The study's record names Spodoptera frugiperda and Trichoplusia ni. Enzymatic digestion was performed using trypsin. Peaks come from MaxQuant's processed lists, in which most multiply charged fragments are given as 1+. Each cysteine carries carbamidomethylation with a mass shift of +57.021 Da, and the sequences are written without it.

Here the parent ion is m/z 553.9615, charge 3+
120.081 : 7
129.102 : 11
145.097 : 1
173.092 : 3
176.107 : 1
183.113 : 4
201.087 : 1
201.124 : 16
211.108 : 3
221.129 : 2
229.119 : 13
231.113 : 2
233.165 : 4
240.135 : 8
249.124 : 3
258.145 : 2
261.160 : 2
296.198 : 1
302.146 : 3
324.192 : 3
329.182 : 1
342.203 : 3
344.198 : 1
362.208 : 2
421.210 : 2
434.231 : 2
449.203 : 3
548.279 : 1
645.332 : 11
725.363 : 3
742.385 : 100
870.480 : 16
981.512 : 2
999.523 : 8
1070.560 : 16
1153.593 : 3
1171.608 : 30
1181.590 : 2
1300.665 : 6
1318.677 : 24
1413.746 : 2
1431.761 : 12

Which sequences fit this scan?
EVIFTAEKPPNSATR (prob. 99%)

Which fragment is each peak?
ion	m/z
imm. F	120.081
TA-CO internal	145.097
TA internal	173.092
AE internal	201.087
a2	201.124
b2-H2O	211.108
FT-CO internal	221.129
b2	229.119
FT-H2O internal	231.113
IF-CO internal	233.165
EK-H2O internal	240.135
FT internal	249.124
EK internal	258.145
IF internal	261.160
b3-H2O	324.192
AEK internal	329.182
b3	342.203
IFT-H2O internal	344.198
IFT internal	362.208
FTAE internal	449.203
y5	548.279
y6	645.332
y7-NH3	725.363
y7	742.385
y8	870.480
y9-H2O	981.512
y9	999.523
y10	1070.560
y11-H2O	1153.593
y11	1171.608
y12-H2O	1300.665
y12	1318.677
y13-H2O	1413.746
y13	1431.761

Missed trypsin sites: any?
No missed cleavages.

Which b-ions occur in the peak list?
b2 and b3.

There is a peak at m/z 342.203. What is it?
At m/z 342.203 the ion is b3, which denotes the first 3 residues (EVI), charge 1+.

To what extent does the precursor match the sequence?
The error is -0.1 ppm relative to the theoretical m/z of 553.9615.